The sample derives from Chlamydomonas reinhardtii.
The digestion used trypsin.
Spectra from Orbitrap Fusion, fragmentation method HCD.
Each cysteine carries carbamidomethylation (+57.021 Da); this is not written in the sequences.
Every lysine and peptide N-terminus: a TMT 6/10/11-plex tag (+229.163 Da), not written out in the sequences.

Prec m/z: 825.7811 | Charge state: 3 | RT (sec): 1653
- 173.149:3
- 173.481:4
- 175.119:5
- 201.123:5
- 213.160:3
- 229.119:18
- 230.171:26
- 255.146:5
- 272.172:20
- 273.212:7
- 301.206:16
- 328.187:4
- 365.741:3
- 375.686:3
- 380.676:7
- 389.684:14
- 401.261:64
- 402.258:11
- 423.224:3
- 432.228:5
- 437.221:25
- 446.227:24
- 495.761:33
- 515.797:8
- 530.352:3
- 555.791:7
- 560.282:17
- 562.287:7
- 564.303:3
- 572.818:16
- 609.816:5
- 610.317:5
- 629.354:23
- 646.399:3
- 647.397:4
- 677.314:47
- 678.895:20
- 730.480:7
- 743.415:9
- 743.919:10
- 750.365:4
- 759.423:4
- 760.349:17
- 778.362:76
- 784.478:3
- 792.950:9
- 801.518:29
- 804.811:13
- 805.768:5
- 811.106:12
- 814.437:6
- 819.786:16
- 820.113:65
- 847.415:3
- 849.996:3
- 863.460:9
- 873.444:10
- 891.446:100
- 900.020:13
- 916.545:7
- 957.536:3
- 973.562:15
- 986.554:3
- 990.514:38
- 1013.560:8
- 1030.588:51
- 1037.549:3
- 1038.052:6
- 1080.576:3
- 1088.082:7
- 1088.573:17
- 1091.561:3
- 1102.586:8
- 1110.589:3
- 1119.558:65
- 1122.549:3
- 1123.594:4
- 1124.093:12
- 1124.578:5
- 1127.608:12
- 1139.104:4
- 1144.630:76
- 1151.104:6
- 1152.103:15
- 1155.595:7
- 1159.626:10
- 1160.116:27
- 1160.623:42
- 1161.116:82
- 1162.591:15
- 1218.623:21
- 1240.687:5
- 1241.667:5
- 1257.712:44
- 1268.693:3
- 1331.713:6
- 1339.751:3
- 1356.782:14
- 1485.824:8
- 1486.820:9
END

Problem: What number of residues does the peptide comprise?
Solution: Residue count: 19.

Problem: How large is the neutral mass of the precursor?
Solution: The m/z less the proton mass (1.00728), all multiplied by 3, is 2474.321 Da.

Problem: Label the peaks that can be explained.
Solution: 175.119 -> y1+ +R, 272.172 -> y2+ +P, 730.480 -> y4+ +TK, 365.741 -> y4++, 801.518 -> y5+ +A, 401.261 -> y5++, 916.545 -> y6+ +D, 973.562 -> y7+ +G, 1030.588 -> y8+ +G, 515.797 -> y8++, 1144.630 -> y9+ +N, 572.818 -> y9++, 1257.712 -> y10+ +L, 1356.782 -> y11+ +V, 678.895 -> y11++, 1485.824 -> y12+ +E, 743.415 -> y12++, 792.950 -> y13++ +V, 900.020 -> y15++ +TI, 957.536 -> y16++ +D, 1037.549 -> y17++ +C, 301.206 -> b1+ +A, 402.258 -> b2+ +T, 562.287 -> b3+ +C, 677.314 -> b4+ +D, 778.362 -> b5+ +T, 891.446 -> b6+ +I, 990.514 -> b7+ +V, 1119.558 -> b8+ +E, 1218.623 -> b9+ +V, 1331.713 -> b10+ +L, 1102.586 -> b17++, 1151.104 -> b18++ +P, 255.146 -> y2-NH3+, 1013.560 -> y8-NH3+, 1127.608 -> y9-NH3+, 564.303 -> y9-NH3++, 1240.687 -> y10-NH3+, 1339.751 -> y11-NH3+, 760.349 -> b5-H2O+, 273.212 -> a1+, 750.365 -> a5+, 1091.561 -> a8+, 819.786 -> precursor-H2O+++, 820.113 -> precursor-NH3+++, 201.123 -> internal VE-CO, 213.160 -> internal IV, 229.119 -> internal VE, 328.187 -> internal VEV, 530.352 -> internal ATK, 230.171 -> whole tag, 743.919 -> y12++ isotope, 1038.052 -> y17++ isotope, 1486.820 -> y12+ isotope

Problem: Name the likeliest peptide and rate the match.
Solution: ATCDTIVEVLNGGDATKPR - 0.99

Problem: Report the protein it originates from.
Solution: Uncharacterized protein (CHLRE_09g392867v5, A0A2K3DCH9), residues 1395 to 1413; number of other genes with the same peptide: 1.